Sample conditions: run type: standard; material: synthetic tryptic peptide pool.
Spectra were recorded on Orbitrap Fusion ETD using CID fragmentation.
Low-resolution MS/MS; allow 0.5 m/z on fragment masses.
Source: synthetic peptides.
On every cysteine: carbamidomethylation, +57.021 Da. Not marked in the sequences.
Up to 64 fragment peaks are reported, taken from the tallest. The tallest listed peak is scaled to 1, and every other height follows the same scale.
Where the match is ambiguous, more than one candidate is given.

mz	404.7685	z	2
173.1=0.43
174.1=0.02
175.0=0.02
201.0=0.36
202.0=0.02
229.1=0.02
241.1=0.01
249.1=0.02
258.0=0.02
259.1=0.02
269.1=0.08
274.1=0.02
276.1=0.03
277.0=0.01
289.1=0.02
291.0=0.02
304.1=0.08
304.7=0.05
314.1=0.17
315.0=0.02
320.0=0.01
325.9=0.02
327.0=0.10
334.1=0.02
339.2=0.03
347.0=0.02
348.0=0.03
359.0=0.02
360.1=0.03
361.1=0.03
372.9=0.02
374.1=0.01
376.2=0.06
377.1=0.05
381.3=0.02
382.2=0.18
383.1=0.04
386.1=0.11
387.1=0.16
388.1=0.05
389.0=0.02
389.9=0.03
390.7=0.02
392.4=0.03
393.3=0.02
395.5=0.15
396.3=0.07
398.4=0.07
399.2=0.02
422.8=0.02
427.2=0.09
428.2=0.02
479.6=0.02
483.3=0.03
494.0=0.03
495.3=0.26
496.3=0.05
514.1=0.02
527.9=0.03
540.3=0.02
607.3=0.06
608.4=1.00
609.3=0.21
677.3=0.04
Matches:
- SLLLLHL (55%)
- SLLIIHL (40%)
The sequence fits with Ile and with Leu.
Measured neutral mass: 807.522 Da
Fragment assignments, assuming the first: 173.1 -> a2, 201.0 -> b2, 269.1 -> y2, 314.1 -> b3, 382.2 -> y3, 383.1 -> y3 isotope, 395.5 -> precursor-H2O^2, 427.2 -> b4, 428.2 -> b4 isotope, 495.3 -> y4, 496.3 -> y4 isotope, 540.3 -> b5, 608.4 -> y5, 609.3 -> y5 isotope, 677.3 -> b6